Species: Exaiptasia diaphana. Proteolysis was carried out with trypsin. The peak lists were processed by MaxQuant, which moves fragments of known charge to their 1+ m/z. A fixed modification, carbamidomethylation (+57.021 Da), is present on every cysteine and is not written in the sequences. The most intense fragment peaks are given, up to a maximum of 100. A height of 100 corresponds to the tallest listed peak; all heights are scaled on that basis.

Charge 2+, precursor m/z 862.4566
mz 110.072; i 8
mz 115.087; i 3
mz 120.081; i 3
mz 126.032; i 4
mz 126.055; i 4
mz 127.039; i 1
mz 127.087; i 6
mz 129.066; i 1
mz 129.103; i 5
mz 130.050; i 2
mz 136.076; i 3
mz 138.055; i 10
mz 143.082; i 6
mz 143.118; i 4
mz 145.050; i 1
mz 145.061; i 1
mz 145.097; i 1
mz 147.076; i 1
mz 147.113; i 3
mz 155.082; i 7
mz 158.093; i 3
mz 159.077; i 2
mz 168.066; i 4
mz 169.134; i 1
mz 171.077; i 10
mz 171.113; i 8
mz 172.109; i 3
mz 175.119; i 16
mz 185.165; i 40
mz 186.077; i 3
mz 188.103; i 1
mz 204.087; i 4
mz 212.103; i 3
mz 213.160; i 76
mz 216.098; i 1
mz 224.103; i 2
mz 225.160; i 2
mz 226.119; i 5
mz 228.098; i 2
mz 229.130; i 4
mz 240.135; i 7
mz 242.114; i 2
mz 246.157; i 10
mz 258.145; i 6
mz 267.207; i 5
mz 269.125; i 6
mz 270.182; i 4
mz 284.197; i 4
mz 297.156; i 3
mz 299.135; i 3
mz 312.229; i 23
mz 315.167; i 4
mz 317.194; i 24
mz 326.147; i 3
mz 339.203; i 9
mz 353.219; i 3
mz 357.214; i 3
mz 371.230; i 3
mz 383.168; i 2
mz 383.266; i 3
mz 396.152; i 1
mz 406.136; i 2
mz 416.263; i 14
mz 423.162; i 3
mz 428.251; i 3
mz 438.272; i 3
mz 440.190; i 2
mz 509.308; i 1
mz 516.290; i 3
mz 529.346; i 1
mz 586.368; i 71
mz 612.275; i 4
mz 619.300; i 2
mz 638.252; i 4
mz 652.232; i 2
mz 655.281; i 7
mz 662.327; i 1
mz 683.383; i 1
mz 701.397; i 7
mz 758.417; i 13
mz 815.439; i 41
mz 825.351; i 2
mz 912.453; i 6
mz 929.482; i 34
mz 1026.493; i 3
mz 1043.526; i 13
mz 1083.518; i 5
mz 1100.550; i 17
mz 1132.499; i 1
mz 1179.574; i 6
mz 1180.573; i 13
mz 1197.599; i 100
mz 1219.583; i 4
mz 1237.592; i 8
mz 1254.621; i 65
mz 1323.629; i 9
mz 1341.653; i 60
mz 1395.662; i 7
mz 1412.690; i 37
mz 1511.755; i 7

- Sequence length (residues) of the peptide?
  Length: 19 residues.

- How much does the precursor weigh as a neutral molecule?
  1722.899 Da = 2 × (m/z − 1.00728).

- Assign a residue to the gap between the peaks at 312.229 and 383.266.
  The spacing comes out at 71.037. That corresponds to alanine (A), residue mass 71.037.

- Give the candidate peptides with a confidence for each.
  VLVASGPGNNGGDGLVAAR, probability 99%

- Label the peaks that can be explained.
  175.12 y(1) +R | 246.16 y(2) +A | 317.19 y(3) +A | 416.26 y(4) +V | 529.35 y(5) +L | 586.37 y(6) +G | 701.40 y(7) +D | 758.42 y(8) +G | 815.44 y(9) +G | 929.48 y(10) +N | 1043.53 y(11) +N | 1100.55 y(12) +G | 1197.60 y(13) +P | 1254.62 y(14) +G | 1341.65 y(15) +S | 1412.69 y(16) +A | 1511.76 y(17) +V | 213.16 b(2) +VL | 312.23 b(3) +V | 383.27 b(4) +A | 158.09 y(1)-NH3 | 229.13 y(2)-NH3 | 683.38 y(7)-H2O | 912.45 y(10)-NH3 | 1026.49 y(11)-NH3 | 1083.52 y(12)-NH3 | 1180.57 y(13)-NH3 | 1237.59 y(14)-NH3 | 619.30 y(14)-NH3^2 | 662.33 y(15)-H2O^2 | 1395.66 y(16)-NH3 | 509.31 b(6)-H2O | 185.17 a(2) | 115.09 int AA-CO | 127.09 int GP-CO | 143.08 int AA | 143.12 int VA-CO | 145.06 int SG | 155.08 int GP | 159.08 int AS | 171.11 int VA | 212.10 int GPG | 216.10 int ASG | 224.10 int SGP-H2O | 240.14 int VAS-H2O | 242.11 int SGP | 258.15 int VAS | 269.13 int PGN | 270.18 int GLV | 284.20 int LVA | 299.14 int SGPG | 315.17 int VASG | 326.15 int GPGN | 371.23 int LVAS | 383.17 int PGNN | 440.19 int PGNNG